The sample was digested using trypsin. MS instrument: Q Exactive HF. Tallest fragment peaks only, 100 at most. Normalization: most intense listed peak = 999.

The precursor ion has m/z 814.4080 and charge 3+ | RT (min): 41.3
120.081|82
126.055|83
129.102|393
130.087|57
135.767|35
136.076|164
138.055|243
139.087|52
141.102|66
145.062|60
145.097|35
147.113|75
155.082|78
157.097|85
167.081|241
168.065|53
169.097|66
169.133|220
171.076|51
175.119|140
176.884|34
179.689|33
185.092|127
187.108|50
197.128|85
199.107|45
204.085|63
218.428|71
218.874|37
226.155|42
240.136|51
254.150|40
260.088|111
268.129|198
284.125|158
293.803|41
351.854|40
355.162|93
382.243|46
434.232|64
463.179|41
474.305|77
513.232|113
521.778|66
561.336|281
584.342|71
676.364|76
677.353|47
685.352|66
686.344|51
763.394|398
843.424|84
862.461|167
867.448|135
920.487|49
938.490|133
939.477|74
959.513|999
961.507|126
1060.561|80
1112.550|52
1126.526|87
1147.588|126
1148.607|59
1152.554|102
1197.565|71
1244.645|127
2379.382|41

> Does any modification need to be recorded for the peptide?
No, none to report.

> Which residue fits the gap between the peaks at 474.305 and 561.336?
With a residue mass of 87.032, serine (S) matches the gap of 87.031.

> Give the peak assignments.
y1 +R at 175.119; y4 +SLV at 474.305; y5 +S at 561.336; y6 +D at 676.364; y7 +S at 763.394; y8 +V at 862.461; y9 +P at 959.513; y10 +T at 1060.561; y11 +S at 1147.588; y12 +P at 1244.645; b2 +SG at 145.062; b3 +D at 260.088; b6 +PGV at 513.232; b9 +KTT at 843.424; b12 +PAD at 1126.526; b13 +A at 1197.565; y10-H2O++ at 521.778; int(GV-CO) at 129.102; int(PA-CO) at 141.102; int(PG) at 155.082; int(GV) at 157.097; int(PS-H2O) at 167.081; int(PA) at 169.097; int(PV-CO) at 169.133; int(PS) at 185.092; int(VS) at 187.108; int(PV) at 197.128; int(TP) at 199.107; int(PGV) at 254.150; int(PAD) at 284.125; int(PADA) at 355.162; int(PGVK) at 382.243; int(PGVKTT) at 584.342

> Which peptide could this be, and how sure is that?
SGDPGVKTTPADAPSTPVSDSSLVR [confident]

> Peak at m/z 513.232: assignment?
Ion b6 is the peak at m/z 513.232: the first 6 residues (SGDPGV), charge 1+.

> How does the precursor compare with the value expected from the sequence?
Compared with the calculated m/z (814.4100), the error amounts to -2.5 ppm.

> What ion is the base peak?
m/z: 959.513 | Ion: y9 | Description: the last 9 residues (PVSDSSLVR), charge 1+